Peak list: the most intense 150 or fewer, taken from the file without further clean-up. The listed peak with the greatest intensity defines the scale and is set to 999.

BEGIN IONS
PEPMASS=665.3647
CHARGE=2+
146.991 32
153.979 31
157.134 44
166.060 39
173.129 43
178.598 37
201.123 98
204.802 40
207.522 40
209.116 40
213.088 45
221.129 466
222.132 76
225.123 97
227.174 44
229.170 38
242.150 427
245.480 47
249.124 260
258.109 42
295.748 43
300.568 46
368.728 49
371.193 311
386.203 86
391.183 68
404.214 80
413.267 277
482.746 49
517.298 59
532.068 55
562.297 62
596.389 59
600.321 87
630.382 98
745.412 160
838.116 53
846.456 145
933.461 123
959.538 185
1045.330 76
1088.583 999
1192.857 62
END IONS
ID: LQELTDLLQEK
Confidence in the match: confident
PTMs: none
Chemical formula: C58H100N14O21
Calculated mass: 1328.7187 Da
Error: -2.9 ppm
Bonds covered: 7 of 10
Protein: E3 ubiquitin-protein ligase BRE1A (Rnf20, Q5DTM8)
Measured neutral mass: 1328.715 Da
What each peak is: 404.214 y3 | 517.298 y4 | 630.382 y5 | 745.412 y6 | 846.456 y7 | 959.538 y8 | 1088.583 y9 | 242.150 b2 | 371.193 b3 | 386.203 y3-18 | 225.123 b2-17 | 227.174 int LL | 258.109 int QE

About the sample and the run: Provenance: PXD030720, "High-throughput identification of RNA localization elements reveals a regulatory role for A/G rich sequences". Derived from Mus musculus. Sample details: material: RNA pull-down eluate from differentiated neuronal cell lysate; extract: desthiobiotinylated RNA affinity purification. The digest was prepared with trypsin. Instrument: Q Exactive HF. The peak lists were processed by MaxQuant, which moves fragments of known charge to their 1+ m/z.